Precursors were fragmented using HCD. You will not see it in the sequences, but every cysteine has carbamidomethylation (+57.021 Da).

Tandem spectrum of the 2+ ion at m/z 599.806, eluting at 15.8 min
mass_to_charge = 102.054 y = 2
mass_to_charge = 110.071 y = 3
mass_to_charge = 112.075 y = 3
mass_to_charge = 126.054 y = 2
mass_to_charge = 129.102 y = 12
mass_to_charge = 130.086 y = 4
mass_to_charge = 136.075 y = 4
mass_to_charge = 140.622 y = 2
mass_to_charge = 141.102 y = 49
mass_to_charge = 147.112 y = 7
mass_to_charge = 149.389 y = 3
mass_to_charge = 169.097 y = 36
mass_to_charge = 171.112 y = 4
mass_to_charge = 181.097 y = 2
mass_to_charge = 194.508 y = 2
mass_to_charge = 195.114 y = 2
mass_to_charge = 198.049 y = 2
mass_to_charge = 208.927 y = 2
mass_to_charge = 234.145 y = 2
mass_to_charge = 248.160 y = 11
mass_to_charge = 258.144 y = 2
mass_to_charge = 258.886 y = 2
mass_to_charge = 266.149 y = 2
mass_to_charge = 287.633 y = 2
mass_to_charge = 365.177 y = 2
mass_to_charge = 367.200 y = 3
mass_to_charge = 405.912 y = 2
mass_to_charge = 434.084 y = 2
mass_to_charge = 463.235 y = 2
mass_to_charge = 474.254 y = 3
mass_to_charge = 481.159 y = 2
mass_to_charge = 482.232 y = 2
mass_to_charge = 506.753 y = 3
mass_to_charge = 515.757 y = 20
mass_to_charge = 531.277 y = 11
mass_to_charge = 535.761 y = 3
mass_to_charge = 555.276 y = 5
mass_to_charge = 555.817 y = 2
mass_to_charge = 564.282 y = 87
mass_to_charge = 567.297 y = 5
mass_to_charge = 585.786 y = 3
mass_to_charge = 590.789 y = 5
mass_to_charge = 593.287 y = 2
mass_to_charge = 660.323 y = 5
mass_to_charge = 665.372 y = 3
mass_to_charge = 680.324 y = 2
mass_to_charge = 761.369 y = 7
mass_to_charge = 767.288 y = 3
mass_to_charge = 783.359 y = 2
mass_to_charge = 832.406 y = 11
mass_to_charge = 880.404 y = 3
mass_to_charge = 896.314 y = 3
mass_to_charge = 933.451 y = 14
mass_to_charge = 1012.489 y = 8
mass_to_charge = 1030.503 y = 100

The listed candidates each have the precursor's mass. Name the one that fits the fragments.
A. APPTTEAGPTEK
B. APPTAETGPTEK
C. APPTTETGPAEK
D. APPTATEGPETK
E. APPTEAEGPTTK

Chosen: D (APPTATEGPETK). Matched b and y ions stand at 11 for A, 12 for B, 9 for C, 14 for D and 10 for E.

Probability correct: 0.90
Interpreted peaks:
- 147.11: y1
- 248.16: y2
- 474.25: y4
- 531.28: y5
- 660.32: y6
- 761.37: y7
- 832.41: y8
- 933.45: y9
- 1030.50: y10
- 515.76: y10++
- 564.28: y11++
- 169.10: b2
- 266.15: b3
- 367.20: b4
- 129.10: y1-H2O
- 130.09: y1-NH3
- 1012.49: y10-H2O
- 506.75: y10-H2O++
- 555.28: y11-H2O++
- 141.10: a2
- 590.79: parent-H2O++
- 195.11: internal-PP
- 102.05: imm(E)